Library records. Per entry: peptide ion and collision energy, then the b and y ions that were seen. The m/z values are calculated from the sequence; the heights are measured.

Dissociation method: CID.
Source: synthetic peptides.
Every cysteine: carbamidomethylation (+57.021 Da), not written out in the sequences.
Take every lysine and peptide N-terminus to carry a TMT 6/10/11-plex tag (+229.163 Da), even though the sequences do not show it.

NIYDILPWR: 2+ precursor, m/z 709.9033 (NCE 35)
<peaks>
344.213 0.12 b1+
457.297 0.10 b2+
458.251 0.13 y3+
571.335 0.05 y4+
620.361 0.06 b3+
684.419 1.00 y5+
735.387 0.93 b4+
799.446 0.05 y6+
848.472 0.16 b5+
961.556 0.31 b6+
962.509 0.24 y7+
1058.608 0.01 b7+
1075.594 0.08 y8+
1244.688 0.03 b8+
</peaks>

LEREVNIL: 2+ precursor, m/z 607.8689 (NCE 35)
<peaks>
245.186 0.03 y2+
343.254 0.06 b1+
379.224 0.09 b4++
428.758 0.07 b5++
436.745 0.08 y7++
472.297 0.22 b2+
485.780 1.00 b6++
542.322 0.66 b7++
587.340 0.02 y5+
628.398 0.02 b3+
743.441 0.12 y6+
757.441 0.02 b4+
856.509 0.06 b5+
872.484 0.10 y7+
970.552 0.20 b6+
1083.636 0.02 b7+
</peaks>

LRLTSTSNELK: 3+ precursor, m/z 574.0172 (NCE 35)
<peaks>
245.184 0.01 y2++
250.181 0.03 b2++
306.723 0.01 b3++
343.254 0.05 b1+
357.247 0.03 b4++
366.726 0.02 y4++
376.276 0.77 y1+
400.763 0.04 b5++
410.242 0.01 y5++
451.287 0.07 b6++
460.766 0.02 y6++
489.360 0.80 y2+
494.803 0.08 b7++
499.355 0.03 b2+
504.282 0.01 y7++
551.825 0.29 b8++
554.806 0.02 y8++
612.439 0.01 b3+
616.346 1.00 b9++
618.402 0.26 y3+
672.888 0.31 b10++
689.399 0.05 y10++
713.487 0.03 b4+
732.445 0.17 y4+
800.519 0.02 b5+
819.477 0.11 y5+
901.567 0.03 b6+
920.525 0.04 y6+
988.599 0.04 b7+
1007.557 0.02 y7+
1102.642 0.03 b8+
1108.605 0.01 y8+
1221.689 0.01 y9+
1231.684 0.05 b9+
1344.768 0.03 b10+
</peaks>

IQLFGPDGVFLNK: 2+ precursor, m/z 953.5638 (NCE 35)
<peaks>
343.254 0.13 b1+
376.276 0.09 y1+
471.313 0.37 b2+
490.319 0.14 y2+
584.397 0.40 b3+
603.403 0.13 y3+
661.869 0.01 y10++
731.465 0.49 b4+
750.471 0.25 y4+
788.487 0.29 b5+
849.540 0.03 y5+
906.561 1.00 y6+
1000.567 0.81 b7+
1021.588 0.04 y7+
1057.588 0.05 b8+
1118.641 0.28 y8+
1156.656 0.15 b9+
1175.662 0.60 y9+
1303.725 0.09 b10+
1322.731 0.38 y10+
1416.809 0.09 b11+
1435.815 0.15 y11+
1530.852 0.07 b12+
1563.873 0.11 y12+
</peaks>

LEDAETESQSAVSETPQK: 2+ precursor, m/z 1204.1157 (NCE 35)
<peaks>
343.254 0.02 b1+
376.276 0.15 y1+
472.297 0.12 b2+
504.334 0.05 y2+
587.324 0.80 b3+
588.327 0.15 y9++
601.387 1.00 y3+
658.361 0.21 b4+
702.435 0.51 y4+
760.394 0.02 y12++
787.404 0.36 b5+
831.477 0.13 y5+
888.451 0.17 b6+
918.509 0.91 y6+
1017.578 0.78 y7+
1088.615 0.20 y8+
1104.526 0.18 b8+
1175.647 0.38 y9+
1232.584 0.26 b9+
1303.706 0.10 y10+
1319.616 0.20 b10+
1390.738 0.68 y11+
1489.722 0.66 b12+
1519.780 0.13 y12+
1576.754 0.11 b13+
1620.828 0.22 y13+
1705.797 0.28 b14+
1749.870 0.08 y14+
1806.844 0.31 b15+
1820.907 0.39 y15+
1935.934 0.07 y16+
</peaks>

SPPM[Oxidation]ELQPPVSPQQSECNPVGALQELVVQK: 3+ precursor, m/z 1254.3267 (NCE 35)
<peaks>
376.276 0.02 y1+
414.255 0.01 b2+
504.334 0.03 y2+
603.403 0.06 y3+
702.471 0.03 y4+
755.464 0.02 y12++
815.555 0.04 y5+
892.501 0.01 y14++
900.470 0.05 b6+
944.598 0.02 y6+
1000.538 0.03 y16++
1028.528 0.54 b7+
1064.567 0.04 y17++
1072.656 0.04 y7+
1125.581 0.01 b8+
1128.596 0.01 y18++
1177.123 0.08 y19++
1185.740 0.04 y8+
1220.639 0.27 y20++
1222.634 0.03 b9+
1313.799 0.06 y10+
1321.702 0.23 b10+
1367.226 1.00 y23++
1408.734 0.07 b11+
1412.867 0.01 y11+
1431.255 0.04 y24++
1487.797 0.01 y25++
1509.920 0.03 y12+
1623.963 0.02 y13+
1722.889 0.05 y29++
</peaks>

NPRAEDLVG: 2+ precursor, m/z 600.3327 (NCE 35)
<peaks>
344.213 0.06 b1+
399.227 0.07 b5++
456.740 1.00 b6++
513.282 0.18 b7++
562.817 0.31 b8++
856.452 0.07 y8+
912.474 0.02 b6+
1025.558 0.04 b7+
</peaks>